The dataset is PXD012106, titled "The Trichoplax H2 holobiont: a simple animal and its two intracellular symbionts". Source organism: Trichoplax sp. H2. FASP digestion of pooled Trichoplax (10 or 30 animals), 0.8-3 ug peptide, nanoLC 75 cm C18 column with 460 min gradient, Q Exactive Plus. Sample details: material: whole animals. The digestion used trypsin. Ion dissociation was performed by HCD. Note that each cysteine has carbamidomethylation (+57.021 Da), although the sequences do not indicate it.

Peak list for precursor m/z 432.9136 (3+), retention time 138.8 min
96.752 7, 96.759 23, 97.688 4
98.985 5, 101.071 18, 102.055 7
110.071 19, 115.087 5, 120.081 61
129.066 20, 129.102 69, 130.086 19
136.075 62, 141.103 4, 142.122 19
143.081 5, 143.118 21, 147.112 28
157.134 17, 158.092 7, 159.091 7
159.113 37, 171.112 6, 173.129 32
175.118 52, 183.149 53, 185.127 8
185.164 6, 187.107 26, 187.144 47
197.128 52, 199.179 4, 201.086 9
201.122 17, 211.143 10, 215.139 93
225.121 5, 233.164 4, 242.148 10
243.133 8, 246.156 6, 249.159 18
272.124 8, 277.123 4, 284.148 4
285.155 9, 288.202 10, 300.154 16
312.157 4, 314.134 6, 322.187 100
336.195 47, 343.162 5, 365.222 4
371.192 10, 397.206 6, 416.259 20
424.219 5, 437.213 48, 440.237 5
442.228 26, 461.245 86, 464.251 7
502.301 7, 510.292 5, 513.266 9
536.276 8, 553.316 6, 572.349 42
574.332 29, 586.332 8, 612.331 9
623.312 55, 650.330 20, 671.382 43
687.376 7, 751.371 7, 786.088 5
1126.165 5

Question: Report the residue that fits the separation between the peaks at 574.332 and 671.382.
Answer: A gap of 97.050 fits proline (P), residue mass 97.053.

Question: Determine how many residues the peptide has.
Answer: A total of 13 residues.

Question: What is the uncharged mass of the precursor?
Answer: 1295.719 Da [(m/z − 1.00728) × 3].

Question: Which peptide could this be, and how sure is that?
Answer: IAAEVAAPISQAR
Confidence in the match: confident, 99%

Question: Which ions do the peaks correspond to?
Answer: Q immonium at 101.07, E immonium at 102.06, a2 at 157.13, y1-17 at 158.09, y1 at 175.12, b2 at 185.13, y2 at 246.16, y6^2 at 336.20, y4 at 461.25, y5 at 574.33, y6 at 671.38

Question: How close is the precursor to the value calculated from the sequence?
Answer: That is an error of -0.6 ppm, since the calculated m/z is 432.9139.

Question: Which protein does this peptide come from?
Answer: Band 7 domain-containing protein (TRIADDRAFT_21614, B3RP39, Trichoplax adhaerens), residues 366 to 378.

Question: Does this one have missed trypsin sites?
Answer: Missed cleavages: none.